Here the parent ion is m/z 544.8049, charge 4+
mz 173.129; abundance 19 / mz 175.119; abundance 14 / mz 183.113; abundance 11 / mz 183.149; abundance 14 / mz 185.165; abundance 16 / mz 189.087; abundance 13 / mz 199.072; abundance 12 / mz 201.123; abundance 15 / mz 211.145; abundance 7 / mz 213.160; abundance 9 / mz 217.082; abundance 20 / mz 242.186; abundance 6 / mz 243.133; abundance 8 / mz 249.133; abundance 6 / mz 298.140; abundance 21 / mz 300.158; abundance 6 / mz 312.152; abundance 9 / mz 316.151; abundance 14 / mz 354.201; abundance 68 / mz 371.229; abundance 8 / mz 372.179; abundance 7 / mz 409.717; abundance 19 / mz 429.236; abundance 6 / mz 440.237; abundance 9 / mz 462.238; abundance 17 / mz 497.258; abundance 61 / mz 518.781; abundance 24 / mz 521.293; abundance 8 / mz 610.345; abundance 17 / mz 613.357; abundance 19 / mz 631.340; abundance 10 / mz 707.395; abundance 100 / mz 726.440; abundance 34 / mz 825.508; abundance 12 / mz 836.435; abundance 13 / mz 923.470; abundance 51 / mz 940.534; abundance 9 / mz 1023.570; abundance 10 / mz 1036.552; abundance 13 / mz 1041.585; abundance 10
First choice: LKELELVDTVISEPLGGAHR
Estimated probability: 99%
Mods: none
Intensity explained: 97%
Bond coverage: 15 of 19
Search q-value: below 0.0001
Source protein: Acetyl-coenzyme A carboxylase carboxyl transferase subunit alpha (accA, Q7N8N1)
Species: Photorhabdus laumondii
Neutral mass: 2175.190 Da
Order not fixed by the main ion series: L1-K2, L4-E5, G17-H19
Peak labels:
mz 173.129; abundance 19; ion TV-28 internal / mz 175.119; abundance 14; ion y(1) / mz 183.113; abundance 11; ion TV-18 internal / mz 183.149; abundance 14; ion PL-28 internal / mz 185.165; abundance 16; ion LV-28 internal / mz 189.087; abundance 13; ion DT-28 internal / mz 199.072; abundance 12; ion DT-18 internal / mz 201.123; abundance 15; ion TV internal / mz 211.145; abundance 7; ion PL internal / mz 213.160; abundance 9; ion LV internal / mz 217.082; abundance 20; ion DT internal / mz 242.186; abundance 6; ion b(2) / mz 243.133; abundance 8; ion EL internal / mz 249.133; abundance 6; ion y(5)^2+ / mz 298.140; abundance 21; ion VDT-18 internal / mz 300.158; abundance 6; ion ? / mz 312.152; abundance 9; ion ? / mz 316.151; abundance 14; ion VDT internal / mz 354.201; abundance 68; ion y(7)^2+ / mz 371.229; abundance 8; ion b(3) / mz 372.179; abundance 7; ion ELE internal / mz 409.717; abundance 19; ion y(8)-18^2+ / mz 429.236; abundance 6; ion LVDT internal / mz 440.237; abundance 9; ion y(4) / mz 462.238; abundance 17; ion y(9)^2+ / mz 497.258; abundance 61; ion y(5) / mz 518.781; abundance 24; ion y(10)^2+ / mz 521.293; abundance 8; ion b(9)^2+ / mz 610.345; abundance 17; ion y(6) / mz 613.357; abundance 19; ion b(5) / mz 631.340; abundance 10; ion ? / mz 707.395; abundance 100; ion y(7) / mz 726.440; abundance 34; ion b(6) / mz 825.508; abundance 12; ion b(7) / mz 836.435; abundance 13; ion y(8) / mz 923.470; abundance 51; ion y(9) / mz 940.534; abundance 9; ion b(8) / mz 1023.570; abundance 10; ion b(9)-18 / mz 1036.552; abundance 13; ion y(10) / mz 1041.585; abundance 10; ion b(9)

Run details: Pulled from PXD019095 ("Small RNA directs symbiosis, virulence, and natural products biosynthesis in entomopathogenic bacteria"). Sample species: Photorhabdus laumondii. The protein sample was treated with trypsin for digestion. Mass spectrometer used: Q Exactive.